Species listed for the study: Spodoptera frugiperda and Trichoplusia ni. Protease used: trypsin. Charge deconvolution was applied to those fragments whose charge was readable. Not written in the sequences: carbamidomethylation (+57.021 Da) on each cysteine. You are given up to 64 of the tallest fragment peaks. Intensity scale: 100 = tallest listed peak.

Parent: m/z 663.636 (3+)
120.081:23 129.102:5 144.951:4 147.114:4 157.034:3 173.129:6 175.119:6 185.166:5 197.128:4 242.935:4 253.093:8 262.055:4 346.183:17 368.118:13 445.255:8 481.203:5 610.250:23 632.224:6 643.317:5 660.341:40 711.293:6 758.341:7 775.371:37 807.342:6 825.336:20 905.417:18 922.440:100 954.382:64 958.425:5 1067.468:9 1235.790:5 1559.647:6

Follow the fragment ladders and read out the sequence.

The precursor ion at m/z 663.636 carries charge 3+, so its neutral mass is 1987.886 Da.

y ladder as read from the C-terminus, with water plus a proton (19.018) as the base:
y1 175.119: +156.101 = R
y3 346.183: +171.064 = a gap that may be G + N (this step gives no order)
y4 445.255: +99.072 = V
y6 660.341: +215.086 = a gap that may be N + T, or Q + S (this step gives no order)
y7 775.371: +115.030 = D
y8 922.440: +147.069 = F
Final y -> MH+: 1066.45 = a gap (residues unknown)

b-ion series, N-terminus onward, starting at 1.007 (a proton):
b2 253.093: +252.086 = a gap that may be D + H (this step gives no order)
b3 368.118: +115.025 = D
b4 481.203: +113.085 = L/I
b5 610.250: +129.047 = E
b6 711.293: +101.043 = T
b7 825.336: +114.043 = N
b8 954.382: +129.046 = E
b9 1067.468: +113.086 = L/I

These steps get as far as [252.086]DLETNELFD[215.086]V[171.064]R, leaving the gaps open. Mass does not tell L from I, so L stands for either.

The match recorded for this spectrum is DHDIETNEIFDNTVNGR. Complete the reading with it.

The gap of 252.086 is DH, calculated 252.086.
The gap of 215.086 is NT, calculated 215.091.
The gap of 171.064 is NG, calculated 171.064.
Calculated mass 1987.887 Da; observed 1987.886 Da.

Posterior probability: 99%
Marked peaks:
- 120.081: Imm-F
- 175.119: y1
- 253.093: b2
- 346.183: y3
- 368.118: b3
- 445.255: y4
- 481.203: b4
- 610.250: b5
- 643.317: y6-NH3
- 660.341: y6
- 711.293: b6
- 758.341: y7-NH3
- 775.371: y7
- 825.336: b7
- 905.417: y8-NH3
- 922.440: y8
- 954.382: b8
- 1067.468: b9